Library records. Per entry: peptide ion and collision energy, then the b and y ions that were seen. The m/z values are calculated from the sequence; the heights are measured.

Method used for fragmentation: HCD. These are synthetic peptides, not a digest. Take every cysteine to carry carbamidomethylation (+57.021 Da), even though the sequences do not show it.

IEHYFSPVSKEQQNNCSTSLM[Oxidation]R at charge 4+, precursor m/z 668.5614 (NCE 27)
1060.510  4 = b9
984.424  7 = y8
981.444  5 = b16(2+)
973.478  13 = b8
947.941  4 = y16(2+)
901.429  25 = b15(2+)
899.415  4 = y15(2+)
874.409  2 = b7
870.381  33 = y7
853.385  3 = y21(3+)
849.880  16 = y14(2+)
844.407  25 = b14(2+)
787.386  29 = b13(2+)
777.357  51 = b6
723.357  22 = b12(2+)
710.350  100 = y6
690.325  18 = b5
659.327  13 = b11(2+)
654.632  47 = b16(3+)
632.296  9 = y16(3+)
623.318  91 = y5
601.288  40 = b15(3+)
563.274  6 = b14(3+)
549.737  2 = y9(2+)
543.256  14 = b4
530.759  5 = b9(2+)
525.260  2 = b13(3+)
522.270  79 = y4
492.716  6 = y8(2+)
487.243  18 = b8(2+)
482.574  1 = b12(3+)
437.708  63 = b7(2+)
435.694  19 = y7(2+)
435.238  27 = y3
389.182  9 = b6(2+)
380.193  24 = b3
355.679  3 = y6(2+)
322.154  16 = y2
312.163  11 = y5(2+)
261.639  6 = y4(2+)
243.134  7 = b2
218.123  2 = y3(2+)
175.119  10 = y1

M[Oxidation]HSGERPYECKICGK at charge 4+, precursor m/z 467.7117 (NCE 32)
894.417  5 = y7
792.369  16 = y13(2+)
765.375  13 = y6
748.853  14 = y12(2+)
714.299  4 = b6
696.295  9 = b11(2+)
632.248  12 = b10(2+)
605.344  20 = y5
574.268  37 = y14(3+)
552.232  41 = b9(2+)
529.244  46 = y8(2+)
528.582  90 = y13(3+)
502.227  7 = b12(3+)
499.571  18 = y12(3+)
487.711  15 = b8(2+)
477.249  93 = y4
447.712  94 = y7(2+)
437.550  4 = y10(3+)
383.191  49 = y6(2+)
372.134  6 = b3
364.165  100 = y3
357.653  15 = b6(2+)
303.176  13 = y5(2+)
285.102  30 = b2
239.128  10 = y4(2+)
204.134  40 = y2
147.113  48 = y1

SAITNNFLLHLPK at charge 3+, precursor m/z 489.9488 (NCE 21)
1095.631  1 = y9
981.588  1 = y8
867.545  1 = y7
748.362  1 = b7
720.477  4 = y6
690.904  8 = y12(2+)
655.385  100 = y11(2+)
607.393  3 = y5
601.294  1 = b6
598.843  70 = y10(2+)
548.319  13 = y9(2+)
494.309  2 = y4
491.298  2 = y8(2+)
434.276  1 = y7(2+)
373.208  2 = b4
360.742  1 = y6(2+)
357.250  2 = y3
272.160  6 = b3
244.166  4 = y2
159.076  19 = b2
147.113  1 = y1

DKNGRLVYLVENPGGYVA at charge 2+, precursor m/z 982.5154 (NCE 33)
1612.844  9 = b15
1401.749  100 = b12
1287.706  44 = b11
1158.663  42 = b10
1059.595  25 = b9
946.510  29 = b8
806.926  12 = b15(2+)
783.447  23 = b7
778.415  7 = b14(2+)
749.904  11 = b13(2+)
701.378  23 = b12(2+)
644.356  15 = b11(2+)
579.835  11 = b10(2+)
571.295  7 = b5
563.282  84 = y6
530.301  11 = b9(2+)
358.172  7 = b3
244.129  7 = b2
189.123  8 = y2

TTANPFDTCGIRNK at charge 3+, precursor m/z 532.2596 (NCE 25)
1207.589  1 = y10
963.468  2 = y8
848.441  2 = y7
747.362  14 = y13(2+)
696.838  100 = y12(2+)
661.320  35 = y11(2+)
604.298  76 = y10(2+)
587.362  2 = y5
555.772  4 = y9(2+)
482.237  2 = y8(2+)
424.724  3 = y7(2+)
417.257  1 = y3
388.183  6 = b4
374.200  1 = y6(2+)
274.140  1 = b3
203.103  22 = b2
147.113  5 = y1

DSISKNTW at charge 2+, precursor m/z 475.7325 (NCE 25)
835.431  1 = y7
748.399  32 = y6
746.368  17 = b7
645.320  5 = b6
635.315  100 = y5
548.283  10 = y4
531.277  2 = b5
420.188  3 = y3
418.219  1 = y7(2+)
403.182  4 = b4
374.703  19 = y6(2+)
373.688  1 = b7(2+)
316.150  4 = b3
306.145  5 = y2
205.097  18 = y1
203.066  22 = b2

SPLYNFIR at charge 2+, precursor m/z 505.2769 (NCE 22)
825.462  54 = y6
712.378  83 = y5
549.314  42 = y4
461.761  100 = y7(2+)
461.239  19 = b4
435.271  8 = y3
413.235  42 = y6(2+)
298.176  32 = b3
288.203  9 = y2
185.092  30 = b2
175.119  12 = y1

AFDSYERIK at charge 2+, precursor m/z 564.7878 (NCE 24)
1057.531  2 = y8
982.463  18 = b8
910.463  100 = y7
869.379  10 = b7
795.436  49 = y6
713.278  2 = b6
708.404  19 = y5
584.235  2 = b5
545.341  23 = y4
529.269  41 = y8(2+)
455.735  41 = y7(2+)
435.193  2 = b7(2+)
421.172  8 = b4
416.298  14 = y3
398.222  24 = y6(2+)
334.140  30 = b3
260.197  9 = y2
219.113  37 = b2
147.113  17 = y1

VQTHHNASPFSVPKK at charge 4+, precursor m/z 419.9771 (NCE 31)
960.551  1 = y9
889.514  2 = y8
875.412  11 = b8
802.482  17 = y7
788.380  3 = b7
717.343  1 = b6
705.429  10 = y6
674.860  1 = y12(2+)
606.330  1 = y11(2+)
603.786  3 = b11(2+)
603.300  2 = b5
560.270  7 = b10(2+)
558.361  26 = y5
486.736  11 = b9(2+)
483.925  1 = y13(3+)
471.329  9 = y4
466.241  3 = b4
445.261  2 = y8(2+)
438.210  42 = b8(2+)
402.860  1 = b11(3+)
401.745  18 = y7(2+)
394.694  15 = b7(2+)
372.261  100 = y3
359.175  5 = b6(2+)
353.218  1 = y6(2+)
329.182  1 = b3
324.826  1 = b9(3+)
292.475  1 = b8(3+)
279.684  1 = y5(2+)
275.208  13 = y2
268.166  1 = y7(3+)
263.465  1 = b7(3+)
236.168  1 = y4(2+)
228.134  10 = b2
186.634  8 = y3(2+)
147.113  12 = y1

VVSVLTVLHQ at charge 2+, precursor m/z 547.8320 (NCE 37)
995.588  4 = y9
896.520  39 = y8
809.488  7 = y7
710.420  35 = y6
597.336  32 = y5
496.288  17 = y4
397.219  41 = y3
385.245  2 = b4
286.176  28 = b3
284.135  100 = y2
199.144  72 = b2
147.076  4 = y1

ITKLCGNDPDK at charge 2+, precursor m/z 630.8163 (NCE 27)
1147.541  6 = y10
1114.520  10 = b10
1046.494  26 = y9
918.399  66 = y8
902.440  63 = b8
805.315  56 = y7
787.413  2 = b7
673.370  1 = b6
645.284  24 = y6
616.349  9 = b5
588.262  2 = y5
574.274  69 = y10(2+)
523.750  89 = y9(2+)
474.219  4 = y4
456.318  23 = b4
359.193  100 = y3
343.234  14 = b3
262.140  4 = y2
215.139  16 = b2
147.113  13 = y1